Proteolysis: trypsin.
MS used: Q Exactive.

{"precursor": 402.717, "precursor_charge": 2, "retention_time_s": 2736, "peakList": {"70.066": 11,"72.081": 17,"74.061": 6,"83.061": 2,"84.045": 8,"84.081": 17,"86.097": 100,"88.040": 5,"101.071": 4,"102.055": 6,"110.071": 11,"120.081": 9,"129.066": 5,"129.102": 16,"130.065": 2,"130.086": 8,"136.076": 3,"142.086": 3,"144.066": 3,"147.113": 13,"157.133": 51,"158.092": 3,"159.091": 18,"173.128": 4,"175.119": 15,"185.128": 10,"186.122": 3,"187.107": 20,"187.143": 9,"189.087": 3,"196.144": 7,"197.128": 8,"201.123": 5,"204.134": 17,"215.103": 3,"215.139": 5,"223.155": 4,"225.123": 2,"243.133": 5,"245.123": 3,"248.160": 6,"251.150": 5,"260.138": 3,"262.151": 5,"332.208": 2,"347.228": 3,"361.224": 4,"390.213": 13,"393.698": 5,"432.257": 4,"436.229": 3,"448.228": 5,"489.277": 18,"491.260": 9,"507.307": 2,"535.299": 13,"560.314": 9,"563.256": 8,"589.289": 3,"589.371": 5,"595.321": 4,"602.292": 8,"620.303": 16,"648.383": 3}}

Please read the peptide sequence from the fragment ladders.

The neutral mass of the precursor (m/z 402.717, 2+) is 803.419 Da.

y series (read from the C-terminus; start 19.018, water plus a proton):
y1 147.113: +128.095 = K
y2 204.134: +57.021 = G
y3 390.213: +186.079 = W
y4 491.260: +101.047 = T
y5 620.303: +129.043 = E
From the last y ion to the intact peptide (MH+): 184.12 = a mass that would fit A + L/I

What the steps support is <184.12>ETWGK; they leave the rest open.

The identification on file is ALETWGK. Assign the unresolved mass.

184.12 = AL (calculated 184.121)
Total: 803.418 Da calculated, 803.419 Da from the precursor.

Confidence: 98%
Ions assigned: imm(T) at 74.061; imm(E-18) at 84.045; imm(K-17) at 84.081; imm(L/I) at 86.097; imm(E) at 102.055; y1-18 at 129.102; y1-17 at 130.086; y1 at 147.113; a2 at 157.133; imm(W) at 159.091; b2 at 185.128; y2-18 at 186.122; y2-17 at 187.107; y2 at 204.134; int. LE-28 at 215.139; int. LE-18 at 225.123; int. LE at 243.133; y3 at 390.213; y4 at 491.260; y5-18 at 602.292; y5 at 620.303